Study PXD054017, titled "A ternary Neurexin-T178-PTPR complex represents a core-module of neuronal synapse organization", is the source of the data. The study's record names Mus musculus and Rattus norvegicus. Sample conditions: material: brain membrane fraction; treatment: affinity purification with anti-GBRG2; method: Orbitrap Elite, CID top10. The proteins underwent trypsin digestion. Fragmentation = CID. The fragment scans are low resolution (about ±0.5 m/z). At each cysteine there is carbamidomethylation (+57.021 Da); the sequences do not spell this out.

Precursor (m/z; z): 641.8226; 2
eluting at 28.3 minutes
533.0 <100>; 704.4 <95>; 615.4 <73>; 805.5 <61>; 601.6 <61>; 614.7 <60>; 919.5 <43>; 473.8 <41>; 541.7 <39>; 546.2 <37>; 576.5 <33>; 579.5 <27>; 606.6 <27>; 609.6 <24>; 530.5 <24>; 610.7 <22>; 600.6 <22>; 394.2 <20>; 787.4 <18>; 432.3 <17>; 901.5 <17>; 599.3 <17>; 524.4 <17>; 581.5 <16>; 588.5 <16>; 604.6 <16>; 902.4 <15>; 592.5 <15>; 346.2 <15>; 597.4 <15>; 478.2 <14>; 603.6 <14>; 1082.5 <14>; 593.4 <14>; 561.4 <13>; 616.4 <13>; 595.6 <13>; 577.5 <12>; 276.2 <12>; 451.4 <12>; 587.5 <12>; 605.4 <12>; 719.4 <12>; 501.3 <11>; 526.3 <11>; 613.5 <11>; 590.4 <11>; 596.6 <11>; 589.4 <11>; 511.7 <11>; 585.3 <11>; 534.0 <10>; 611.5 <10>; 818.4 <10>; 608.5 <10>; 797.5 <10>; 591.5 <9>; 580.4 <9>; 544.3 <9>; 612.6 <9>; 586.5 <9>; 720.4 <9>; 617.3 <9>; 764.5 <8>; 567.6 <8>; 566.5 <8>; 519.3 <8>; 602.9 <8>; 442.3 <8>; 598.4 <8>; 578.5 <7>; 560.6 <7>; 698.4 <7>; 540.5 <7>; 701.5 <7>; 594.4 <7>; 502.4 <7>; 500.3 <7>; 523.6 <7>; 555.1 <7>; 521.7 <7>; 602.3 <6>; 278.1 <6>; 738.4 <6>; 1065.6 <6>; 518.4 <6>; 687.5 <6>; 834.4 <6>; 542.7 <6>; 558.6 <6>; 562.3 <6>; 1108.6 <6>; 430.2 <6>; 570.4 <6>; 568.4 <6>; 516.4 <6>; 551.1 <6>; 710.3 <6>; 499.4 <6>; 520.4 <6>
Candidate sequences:
1) LSYNTASNK(fo)TR | medium, 65%
2) LSYNTASNKT(fo)R | very low, 15%
3) LSYNTAS(fo)NKTR | very low, 5%
Localization is not certain.
Assigned peaks for the first candidate:
| m/z | ion |
|---|---|
| 533.0 | y9-H2O++ |
| 704.4 | y6 |
| 805.5 | y7 |
| 919.5 | y8 |
| 541.7 | y9++ |
| 546.2 | y4 |
| 787.4 | y7-H2O |
| 432.3 | y3 |
| 901.5 | y8-H2O |
| 346.2 | b3-H2O |
| 478.2 | b4 |
| 1082.5 | y9 |
| 561.4 | b5-H2O |
| 276.2 | y2 |
| 719.4 | b7-H2O |
| 585.3 | y10++ |
| 1065.6 | y9-NH3 |
| 687.5 | y6-NH3 |
| 834.4 | b8-NH3 |
| 1108.6 | b10 |